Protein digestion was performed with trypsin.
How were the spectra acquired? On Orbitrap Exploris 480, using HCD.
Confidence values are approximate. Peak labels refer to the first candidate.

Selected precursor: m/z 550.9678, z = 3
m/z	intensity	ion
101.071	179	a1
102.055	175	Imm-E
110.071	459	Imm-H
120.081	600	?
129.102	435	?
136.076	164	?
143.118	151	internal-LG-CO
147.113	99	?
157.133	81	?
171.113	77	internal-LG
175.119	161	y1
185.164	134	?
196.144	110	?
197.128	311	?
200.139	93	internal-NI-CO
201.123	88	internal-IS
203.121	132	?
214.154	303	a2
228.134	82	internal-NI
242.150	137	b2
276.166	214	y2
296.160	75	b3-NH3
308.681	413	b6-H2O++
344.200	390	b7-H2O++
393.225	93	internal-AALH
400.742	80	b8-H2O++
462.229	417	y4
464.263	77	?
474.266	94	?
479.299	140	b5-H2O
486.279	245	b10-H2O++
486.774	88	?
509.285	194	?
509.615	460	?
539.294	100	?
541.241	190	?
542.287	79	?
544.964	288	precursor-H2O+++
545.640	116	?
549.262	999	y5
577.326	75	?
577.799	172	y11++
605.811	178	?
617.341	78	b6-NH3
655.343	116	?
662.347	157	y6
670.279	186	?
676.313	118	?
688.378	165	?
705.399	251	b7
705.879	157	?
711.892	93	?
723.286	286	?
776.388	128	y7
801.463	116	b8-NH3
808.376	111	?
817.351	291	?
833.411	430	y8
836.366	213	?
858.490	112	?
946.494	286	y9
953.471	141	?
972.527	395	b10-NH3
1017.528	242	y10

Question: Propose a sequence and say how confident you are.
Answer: QLAALHALGNISGETR - 0.99
Another precursor seems to contribute: RC(+57.02)FDGSLFEYC(+57.02)AK [z=3] - y1 147.11, y4 541.24, b6 723.29, y6 817.35, b7 836.37